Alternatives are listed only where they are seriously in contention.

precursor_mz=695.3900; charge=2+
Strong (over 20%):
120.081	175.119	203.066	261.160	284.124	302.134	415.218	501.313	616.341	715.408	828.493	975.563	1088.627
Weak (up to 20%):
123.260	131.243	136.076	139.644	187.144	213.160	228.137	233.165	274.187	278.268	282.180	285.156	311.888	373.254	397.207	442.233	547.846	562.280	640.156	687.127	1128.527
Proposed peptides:
  DSVLFLVDGAVVR | 99%
Elemental formula: C63H104N16O19
Error: -0.7 ppm
Bond coverage: 10 of 12
From protein: Xyloglucan endotransglycosylase/hydrolase (xth1, Q4A3V4)
Neutral mass: 1388.765 Da
Matched peaks: immonium F = 120.081, y1 = 175.119, b2 = 203.066, int. VL = 213.160, int. LF-CO = 233.165, int. LF = 261.160, y2 = 274.187, b3-H2O = 284.124, b3 = 302.134, y3 = 373.254, b4-H2O = 397.207, b4 = 415.218, y5 = 501.313, y6 = 616.341, y7 = 715.408, y8 = 828.493, y9 = 975.563

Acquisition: Organisms in this study: Physcomitrium patens and Arabidopsis thaliana. The digesting enzyme was trypsin. These spectra were measured on Q Exactive.